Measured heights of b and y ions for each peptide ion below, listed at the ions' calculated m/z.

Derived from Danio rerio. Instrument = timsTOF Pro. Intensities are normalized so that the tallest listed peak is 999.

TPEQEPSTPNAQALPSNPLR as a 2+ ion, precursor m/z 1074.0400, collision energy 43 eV
385.256 922 y3
456.209 519 b4
499.299 577 y4
585.251 730 b5
586.331 461 y5
683.383 403 y6
796.468 999 y7
870.384 403 b8

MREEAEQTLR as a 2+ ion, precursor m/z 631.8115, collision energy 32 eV
288.149 547 b2
288.203 221 y2
389.251 384 y3
417.191 355 b3
517.309 999 y4
546.234 317 b4
617.271 730 b5
646.352 423 y5
717.389 490 y6
746.314 519 b6
846.432 394 y7
874.372 259 b7
975.420 451 b8
975.474 86 y8
1088.504 192 b9

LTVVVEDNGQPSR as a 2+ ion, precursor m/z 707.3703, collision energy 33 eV
215.139 511 b2
314.207 999 b3
359.204 577 y3
413.276 433 b4
487.262 666 y4
512.344 289 b5
544.284 544 y5
641.387 200 b6
658.327 588 y6
756.414 522 b7
773.354 655 y7
870.457 100 b8
902.396 977 y8
1001.465 633 y9
1055.537 122 b10
1100.533 211 y10
1199.601 511 y11

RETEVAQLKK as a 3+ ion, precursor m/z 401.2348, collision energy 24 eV
275.208 845 y2
387.199 525 b3
388.292 474 y3
516.241 999 b4
587.388 269 y5
615.310 525 b5
686.347 141 b6
686.456 269 y6
814.405 371 b7

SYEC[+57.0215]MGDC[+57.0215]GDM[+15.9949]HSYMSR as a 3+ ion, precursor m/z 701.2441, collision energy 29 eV
251.103 467 b2
380.145 693 b3
390.677 338 y6^2
393.191 354 y3
464.194 105 y7^2
540.176 145 b4
550.218 403 y9^2
556.255 250 y4
630.234 338 y10^2
643.287 298 y5
671.216 89 b5
687.747 362 y11^2
716.258 370 y12^2
780.346 475 y6
781.778 354 y13^2
855.270 242 b14^2
861.794 693 y14^2
920.791 540 b15^2
926.315 999 y15^2

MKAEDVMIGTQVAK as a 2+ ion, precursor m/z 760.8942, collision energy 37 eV
218.150 851 y2
260.143 227 b2
317.218 477 y3
331.180 125 b3
445.277 942 y4
460.222 340 b4
546.325 114 y5
575.249 295 b5
603.346 999 y6
674.318 601 b6
716.430 931 y7
805.358 726 b7
847.471 420 y8
918.442 102 b8
946.539 238 y9
975.464 125 b9
1061.566 238 y10
1190.609 284 y11
1204.570 136 b11
1261.646 125 y12

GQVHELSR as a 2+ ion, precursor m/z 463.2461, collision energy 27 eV
262.151 230 y2
285.156 115 b3
375.235 280 y3
422.215 173 b4
504.278 785 y4
551.257 148 b5
641.337 999 y5
664.341 90 b6
740.405 436 y6
868.464 210 y7

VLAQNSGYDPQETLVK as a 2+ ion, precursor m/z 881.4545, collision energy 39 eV
284.197 178 b3
359.265 331 y3
412.255 183 b4
460.313 48 y4
526.298 48 b5
589.356 226 y5
613.330 226 b6
670.352 264 b7
717.414 106 y6
814.467 999 y7
833.415 207 b8
929.494 139 y8
948.442 120 b9
1045.495 86 b10
1092.557 106 y9
1149.579 58 y10
1173.553 53 b11
1236.611 101 y11
1350.654 235 y12
1549.749 48 y14

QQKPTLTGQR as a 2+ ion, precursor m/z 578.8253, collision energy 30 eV
257.124 762 b2
303.178 830 y2
360.199 406 y3
385.219 423 b3
461.247 711 y4
574.331 999 y5
675.378 305 y6
772.431 847 y7
900.526 372 y8
1028.585 305 y9

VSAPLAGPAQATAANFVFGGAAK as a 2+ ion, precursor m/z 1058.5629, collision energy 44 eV
218.150 515 y2
289.187 402 y3
355.198 268 b4
403.230 690 y5
468.282 515 b5
539.319 999 b6
550.298 546 y6
596.340 494 b7
649.367 113 y7
693.393 412 b8
764.430 299 b9
796.435 443 y8
892.489 546 b10
910.478 309 y9
963.526 278 b11
981.515 618 y10
1052.552 258 y11
1064.573 103 b12
1153.600 669 y12
1206.648 319 b14
1224.637 103 y13
1520.786 93 y16